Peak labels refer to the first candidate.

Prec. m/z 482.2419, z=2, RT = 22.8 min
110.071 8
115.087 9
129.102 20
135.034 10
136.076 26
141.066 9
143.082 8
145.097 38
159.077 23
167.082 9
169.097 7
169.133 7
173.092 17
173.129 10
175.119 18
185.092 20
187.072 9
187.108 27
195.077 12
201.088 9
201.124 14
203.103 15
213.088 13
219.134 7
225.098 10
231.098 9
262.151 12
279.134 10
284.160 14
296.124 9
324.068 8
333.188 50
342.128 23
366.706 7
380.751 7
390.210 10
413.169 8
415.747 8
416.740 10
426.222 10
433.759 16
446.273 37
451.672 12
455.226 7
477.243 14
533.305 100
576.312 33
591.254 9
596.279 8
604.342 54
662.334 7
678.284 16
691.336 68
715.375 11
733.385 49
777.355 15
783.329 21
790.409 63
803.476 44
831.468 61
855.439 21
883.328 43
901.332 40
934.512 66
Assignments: 175.12 = y1, 262.15 = y2, 333.19 = y3, 446.27 = y4, 533.31 = y5, 604.34 = y6, 733.39 = y7, 231.10 = b2, 715.38 = y7-H2O, 213.09 = b2-H2O, 342.13 = b3-H2O, 413.17 = b4-H2O, 203.10 = a2
Top hit: ETEASLASR
Posterior probability: 0.99
Modifications: none; Mass error: +2.4 ppm; Backbone bonds with an ion: 7 of 8; Taxon: Homo sapiens
Likely also present: TAVDVSTNR, 2+, precursor 481.75. Ions: 173.09 = b2, 390.21 = y3, 477.24 = y4, 576.31 = y5, 691.34 = y6, 790.41 = y7

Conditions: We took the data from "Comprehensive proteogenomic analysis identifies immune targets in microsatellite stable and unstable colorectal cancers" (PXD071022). Origin (species): Homo sapiens. Conditions of this sample: material: primary tumor tissue (colon); clinical group: colorectal adenocarcinoma; extract: HLA class I peptides (W6/32 immunoprecipitation). The peptides were measured without protease digestion. Acquisition was done on Orbitrap Ascend.